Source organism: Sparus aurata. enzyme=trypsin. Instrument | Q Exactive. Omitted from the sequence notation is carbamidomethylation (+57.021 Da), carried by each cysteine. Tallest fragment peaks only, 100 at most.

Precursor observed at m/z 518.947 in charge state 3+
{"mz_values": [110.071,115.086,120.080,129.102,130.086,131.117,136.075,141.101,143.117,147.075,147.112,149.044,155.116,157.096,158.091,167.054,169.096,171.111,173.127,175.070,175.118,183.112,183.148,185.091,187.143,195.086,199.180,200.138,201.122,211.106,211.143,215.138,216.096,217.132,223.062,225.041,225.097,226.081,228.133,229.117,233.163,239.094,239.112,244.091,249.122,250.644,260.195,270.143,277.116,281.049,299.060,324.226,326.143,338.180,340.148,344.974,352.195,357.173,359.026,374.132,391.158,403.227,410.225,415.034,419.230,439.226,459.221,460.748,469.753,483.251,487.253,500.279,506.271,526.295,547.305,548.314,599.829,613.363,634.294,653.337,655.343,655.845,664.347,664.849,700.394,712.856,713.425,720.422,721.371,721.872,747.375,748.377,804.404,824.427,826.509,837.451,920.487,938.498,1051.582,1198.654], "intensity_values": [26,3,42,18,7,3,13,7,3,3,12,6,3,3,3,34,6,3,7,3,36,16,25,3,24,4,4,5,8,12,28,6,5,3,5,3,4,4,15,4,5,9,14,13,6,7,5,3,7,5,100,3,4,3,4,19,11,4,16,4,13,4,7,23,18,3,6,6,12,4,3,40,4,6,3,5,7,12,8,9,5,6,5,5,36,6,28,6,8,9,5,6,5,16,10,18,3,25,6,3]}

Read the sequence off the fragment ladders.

The precursor has m/z 518.947 and charge 3+, which gives a neutral mass of 1553.819 Da.

The y series is read from the C-terminus and starts from water plus a proton (19.018):
y1 175.118: +156.100 = R
y3 403.227: +228.109 = possibly D + L/I, or E + V, or M + P
y4 500.279: +97.052 = P
y5 613.363: +113.084 = L/I
y6 700.394: +87.031 = S
y7 837.451: +137.057 = H
y8 938.498: +101.047 = T
y9 1051.582: +113.084 = L/I
y10 1198.654: +147.072 = F
The whole peptide (MH+) lies 356.17 above the last y ion, matching a gap that this step does not resolve

Start at 1.007 (a proton) and follow the b series from the N-terminus:
b2 228.133: +227.126 = possibly A + R, or L/I + N, or Q + V
b3 357.173: +129.040 = E

Sequence with mass gaps: (227.126 Da)EFLTHSLP(228.109 Da)R. L is written for L/I.

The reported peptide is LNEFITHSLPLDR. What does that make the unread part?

Gap 227.126 -> LN (227.127)
Gap 228.109 -> LD (228.111)
Calculated mass 1553.820 Da; observed 1553.819 Da.

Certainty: near certain, 99%
Explained peaks: 110.071 [immonium H], 120.080 [immonium F], 158.091 [y1-NH3], 175.118 [y1], 200.138 [a2], 211.106 [b2-NH3], 228.133 [b2], 250.644 [y4 2+], 324.226 [LPL internal], 326.143 [THS internal], 338.180 [HSL internal], 340.148 [b3-NH3], 352.195 [ITH internal], 357.173 [b3], 391.158 [NEF internal], 403.227 [y3], 410.225 [y7-H2O 2+], 419.230 [y7 2+], 439.226 [ITHS internal], 460.748 [y8-H2O 2+], 469.753 [y8 2+], 483.251 [y4-NH3], 500.279 [y4], 526.295 [y9 2+], 599.829 [y10 2+], 613.363 [y5], 655.343 [y11-H2O 2+], 655.845 [y11-H2O 2+ isotope], 664.347 [y11 2+], 664.849 [y11 2+ isotope], 700.394 [y6], 712.856 [y12-NH3 2+], 721.371 [y12 2+], 721.872 [y12 2+ isotope], 837.451 [y7], 920.487 [y8-H2O], 938.498 [y8], 1051.582 [y9], 1198.654 [y10]